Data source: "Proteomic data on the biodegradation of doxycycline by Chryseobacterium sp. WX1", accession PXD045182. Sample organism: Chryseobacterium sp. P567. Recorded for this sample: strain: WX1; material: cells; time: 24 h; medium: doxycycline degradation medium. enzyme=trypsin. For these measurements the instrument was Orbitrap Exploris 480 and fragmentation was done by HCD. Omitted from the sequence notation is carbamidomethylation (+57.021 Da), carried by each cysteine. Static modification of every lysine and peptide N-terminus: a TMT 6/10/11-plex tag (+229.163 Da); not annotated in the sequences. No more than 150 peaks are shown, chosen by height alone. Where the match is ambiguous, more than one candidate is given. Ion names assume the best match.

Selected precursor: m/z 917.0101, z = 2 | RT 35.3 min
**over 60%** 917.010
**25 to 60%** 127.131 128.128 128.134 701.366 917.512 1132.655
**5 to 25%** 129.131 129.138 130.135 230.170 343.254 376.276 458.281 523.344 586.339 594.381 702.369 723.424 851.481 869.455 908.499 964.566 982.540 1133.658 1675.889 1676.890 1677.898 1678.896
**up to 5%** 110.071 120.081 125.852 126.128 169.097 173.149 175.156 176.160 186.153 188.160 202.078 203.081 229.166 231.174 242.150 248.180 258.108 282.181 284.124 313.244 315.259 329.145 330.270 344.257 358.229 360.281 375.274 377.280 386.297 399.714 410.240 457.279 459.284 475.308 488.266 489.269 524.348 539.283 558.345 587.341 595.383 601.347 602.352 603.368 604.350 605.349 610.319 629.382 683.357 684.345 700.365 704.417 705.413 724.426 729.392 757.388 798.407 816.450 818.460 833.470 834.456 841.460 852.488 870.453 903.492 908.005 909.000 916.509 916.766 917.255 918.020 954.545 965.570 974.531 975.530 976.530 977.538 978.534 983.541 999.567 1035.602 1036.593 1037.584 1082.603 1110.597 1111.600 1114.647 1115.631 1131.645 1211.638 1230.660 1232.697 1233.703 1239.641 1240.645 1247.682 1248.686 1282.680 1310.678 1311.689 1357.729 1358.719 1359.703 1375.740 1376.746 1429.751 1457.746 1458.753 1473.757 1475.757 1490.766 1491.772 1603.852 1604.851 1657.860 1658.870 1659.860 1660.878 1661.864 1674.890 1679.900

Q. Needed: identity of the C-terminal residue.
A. That is lysine (K).

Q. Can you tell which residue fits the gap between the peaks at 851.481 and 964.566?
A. Observed 113.085, residue mass 113.084, matched to leucine or isoleucine (L/I).

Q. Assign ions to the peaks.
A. {"120.08": "F immonium", "126.13": "reporter ion", "127.13": "reporter ion", "128.13": "reporter ion", "128.13": "reporter ion", "129.13": "reporter ion", "129.14": "reporter ion", "130.14": "reporter ion", "169.10": "int. PA", "230.17": "whole tag", "231.17": "whole tag iso1", "242.15": "int. LQ", "258.11": "int. QE", "282.18": "int. PAL", "284.12": "int. N(+0.98)PA", "315.26": "a1", "329.15": "int. QEA", "343.25": "b1", "344.26": "b1 iso1", "376.28": "y1", "377.28": "y1 iso1", "410.24": "int. PALQ", "458.28": "b2", "459.28": "b2 iso1", "523.34": "y2", "524.35": "y2 iso1", "539.28": "int. PALQE", "558.35": "a3", "586.34": "b3", "587.34": "b3 iso1", "594.38": "y3", "595.38": "y3 iso1", "610.32": "int. PALQEA", "683.36": "b4-H2O", "684.35": "b4-NH3", "701.37": "b4", "702.37": "b4 iso1", "705.41": "y4-H2O", "723.42": "y4", "724.43": "y4 iso1", "833.47": "y5-H2O", "834.46": "y5-NH3", "841.46": "a6", "851.48": "y5", "852.49": "y5 iso1", "869.46": "b6", "870.45": "b6 iso1", "908.01": "precursor-H2O^2+", "908.50": "precursor-NH3^2+", "909.00": "precursor-NH3^2+ iso1", "917.01": "precursor^2+", "917.51": "precursor^2+ iso1", "918.02": "precursor^2+ iso2", "954.55": "a7", "964.57": "y6", "965.57": "y6 iso1", "982.54": "b7", "983.54": "b7 iso1", "1035.60": "y7", "1082.60": "a8", "1110.60": "b8", "1111.60": "b8 iso1", "1114.65": "y8-H2O", "1115.63": "y8-NH3", "1132.66": "y8", "1133.66": "y8 iso1", "1211.64": "a9", "1230.66": "y9-NH3", "1239.64": "b9", "1240.65": "b9 iso1", "1247.68": "y9", "1248.69": "y9 iso1", "1282.68": "a10", "1310.68": "b10", "1311.69": "b10 iso1", "1357.73": "y10-H2O", "1358.72": "y10-NH3", "1375.74": "y10", "1376.75": "y10 iso1", "1429.75": "a11", "1457.75": "b11", "1458.75": "b11 iso1", "1490.77": "y11", "1491.77": "y11 iso1"}

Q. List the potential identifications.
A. LDQN(+0.98)PALQEAFK
Assignment confidence: confident, 99%
Other candidates: nothing close

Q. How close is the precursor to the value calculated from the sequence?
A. Calculated m/z 917.0116 implies an error of -1.6 ppm.

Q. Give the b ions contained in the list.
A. b1, b2, b3, b4, b6, b7, b8, b9, b10 and b11.

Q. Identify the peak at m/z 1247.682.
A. m/z 1247.682 is y9: the last 9 residues (NPALQEAFK), charge 1+.